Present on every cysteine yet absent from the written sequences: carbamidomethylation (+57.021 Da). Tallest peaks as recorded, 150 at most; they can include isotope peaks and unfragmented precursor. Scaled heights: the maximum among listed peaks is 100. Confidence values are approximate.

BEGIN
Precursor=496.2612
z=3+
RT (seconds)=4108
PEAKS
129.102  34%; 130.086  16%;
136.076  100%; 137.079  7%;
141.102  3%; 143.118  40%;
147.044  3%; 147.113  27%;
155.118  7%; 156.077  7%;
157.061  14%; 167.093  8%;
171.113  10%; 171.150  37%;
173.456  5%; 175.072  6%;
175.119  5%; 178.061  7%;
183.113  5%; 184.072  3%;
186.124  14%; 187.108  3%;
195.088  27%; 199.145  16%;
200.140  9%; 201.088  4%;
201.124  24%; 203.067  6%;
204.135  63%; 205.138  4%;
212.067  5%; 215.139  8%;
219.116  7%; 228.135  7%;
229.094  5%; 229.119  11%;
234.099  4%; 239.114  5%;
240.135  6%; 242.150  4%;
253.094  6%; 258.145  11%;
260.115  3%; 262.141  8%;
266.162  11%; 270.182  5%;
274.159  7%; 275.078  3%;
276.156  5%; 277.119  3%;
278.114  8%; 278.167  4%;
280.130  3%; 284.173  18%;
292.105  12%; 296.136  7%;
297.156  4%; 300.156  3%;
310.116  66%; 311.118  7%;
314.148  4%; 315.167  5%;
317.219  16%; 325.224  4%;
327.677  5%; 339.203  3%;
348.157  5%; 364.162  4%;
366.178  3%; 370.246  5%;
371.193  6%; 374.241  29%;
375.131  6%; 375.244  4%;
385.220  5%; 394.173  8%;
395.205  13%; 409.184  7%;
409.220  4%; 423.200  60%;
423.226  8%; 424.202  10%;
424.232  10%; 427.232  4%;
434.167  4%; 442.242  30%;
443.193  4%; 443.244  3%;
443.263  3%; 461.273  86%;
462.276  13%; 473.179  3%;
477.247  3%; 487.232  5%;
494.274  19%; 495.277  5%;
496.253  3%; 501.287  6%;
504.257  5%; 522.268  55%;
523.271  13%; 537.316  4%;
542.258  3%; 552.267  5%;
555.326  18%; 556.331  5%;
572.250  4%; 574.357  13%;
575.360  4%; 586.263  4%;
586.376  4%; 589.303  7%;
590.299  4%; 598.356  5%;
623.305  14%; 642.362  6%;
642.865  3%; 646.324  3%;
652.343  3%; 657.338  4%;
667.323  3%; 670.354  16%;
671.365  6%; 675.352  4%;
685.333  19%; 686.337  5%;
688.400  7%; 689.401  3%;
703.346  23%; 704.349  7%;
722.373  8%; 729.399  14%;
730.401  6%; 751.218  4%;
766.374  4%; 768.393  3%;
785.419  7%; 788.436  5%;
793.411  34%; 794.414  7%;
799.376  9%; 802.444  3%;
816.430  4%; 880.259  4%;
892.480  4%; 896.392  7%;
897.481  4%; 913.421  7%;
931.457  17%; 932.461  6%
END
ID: GHDLVYNNISGLGK
Probability correct: 99%
Modified residues: none
Elemental formula: C65H103N19O21
Theoretical neutral mass: 1485.7576 Da
Backbone bonds with an ion: 12 of 13
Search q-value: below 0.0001
Taxon: Fusobacterium nucleatum
Order not shown by the fragments: G1-H2
Peak labels:
136.076,imm Y
461.273,y5
310.116,b3
204.135,y2
423.200,b4
522.268,b5
143.118,internal GL-CO
129.102,y1-H2O
374.241,y4
195.088,b2
147.113,y1
201.124,internal IS
685.333,b6
494.274,a5
317.219,y3
130.086,y1-NH3
186.124,y2-H2O
574.357,y6
395.205,a4
462.276,y5 M+1
523.271,b5 M+1
292.105,b3-H2O
258.145,internal ISG
229.119,internal DL
424.202,b4 M+1
171.113,internal GL
200.140,internal NI-CO
799.376,b7
167.093,a2
278.114,internal YN
137.079,imm Y M+1
785.419,y8-NH3
688.400,y7
228.135,internal NI
913.421,b8
896.392,b8-NH3
311.118,b3 M+1
240.135,internal ISG-H2O
253.094,internal HD
183.113,internal IS-H2O
229.094,internal NN
686.337,b6 M+1
504.257,b5-H2O
495.277,a5 M+1
315.167,internal NIS
297.156,internal NIS-H2O
657.338,a6
205.138,y2 M+1
375.244,y4 M+1
575.360,y6 M+1
366.178,internal HDL
443.263,y5-H2O
802.444,y8
187.108,y2-NH3
689.401,y7 M+1
667.323,b6-H2O

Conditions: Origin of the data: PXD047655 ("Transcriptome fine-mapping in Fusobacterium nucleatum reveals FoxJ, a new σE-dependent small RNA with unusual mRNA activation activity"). This one is from Fusobacterium nucleatum subsp. nucleatum ATCC 23726. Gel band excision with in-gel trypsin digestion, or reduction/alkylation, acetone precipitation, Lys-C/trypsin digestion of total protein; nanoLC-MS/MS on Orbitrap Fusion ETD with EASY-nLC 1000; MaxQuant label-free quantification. Sample details: strain: ATCC 23726; material: cells; genome: NZ_CP028109.1. The proteins underwent trypsin digestion. Instrument: Orbitrap Fusion (fragmentation by HCD).